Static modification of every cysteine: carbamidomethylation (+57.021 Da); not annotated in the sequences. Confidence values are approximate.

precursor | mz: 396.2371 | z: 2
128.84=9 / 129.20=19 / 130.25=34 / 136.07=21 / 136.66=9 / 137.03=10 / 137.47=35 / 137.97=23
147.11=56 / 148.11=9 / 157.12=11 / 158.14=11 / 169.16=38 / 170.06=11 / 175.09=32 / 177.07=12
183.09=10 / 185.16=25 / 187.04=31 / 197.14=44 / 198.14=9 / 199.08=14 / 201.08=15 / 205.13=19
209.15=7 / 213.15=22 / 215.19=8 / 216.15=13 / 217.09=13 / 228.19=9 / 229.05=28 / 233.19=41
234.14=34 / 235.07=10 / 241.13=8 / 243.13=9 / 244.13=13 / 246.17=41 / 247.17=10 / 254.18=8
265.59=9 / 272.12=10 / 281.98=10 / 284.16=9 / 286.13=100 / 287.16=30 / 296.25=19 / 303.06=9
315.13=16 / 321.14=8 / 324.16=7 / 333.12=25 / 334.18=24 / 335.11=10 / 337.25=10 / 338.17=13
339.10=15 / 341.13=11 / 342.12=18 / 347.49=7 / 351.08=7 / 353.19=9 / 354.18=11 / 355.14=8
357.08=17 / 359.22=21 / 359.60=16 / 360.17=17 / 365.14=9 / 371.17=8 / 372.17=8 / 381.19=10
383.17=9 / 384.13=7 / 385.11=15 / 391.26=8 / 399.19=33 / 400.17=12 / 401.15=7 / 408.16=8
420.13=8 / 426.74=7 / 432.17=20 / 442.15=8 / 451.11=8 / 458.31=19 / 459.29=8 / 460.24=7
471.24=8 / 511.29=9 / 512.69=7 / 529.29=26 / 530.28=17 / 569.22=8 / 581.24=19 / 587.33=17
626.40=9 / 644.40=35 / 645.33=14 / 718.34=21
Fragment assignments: 147.11 (y(1) +K); 246.17 (y(2) +V); 359.22 (y(3) +L); 458.31 (y(4) +V); 587.33 (y(5) +E); 644.40 (y(6) +G); 205.13 (b(2) +FG); 334.18 (b(3) +E); 228.19 (y(2)-H2O); 626.40 (y(6)-H2O); 187.04 (b(2)-H2O); 177.07 (a(2)); 459.29 (y(4) 13C)
Candidate: FGEVLVK [99%]
PTMs: none; Intensity explained: 18%; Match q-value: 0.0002; From protein: Alcohol dehydrogenase, zinc-binding (Tery_0561, Q118R5); Location: 24-30; Order not fixed by the main ion series: none

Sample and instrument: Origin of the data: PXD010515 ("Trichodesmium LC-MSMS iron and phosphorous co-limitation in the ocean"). The sample derives from Trichodesmium erythraeum IMS101. Sample details: strain: IMS101. The digesting enzyme was trypsin. MS instrument: Orbitrap Fusion. Expect fragment mass errors of up to 0.5 m/z.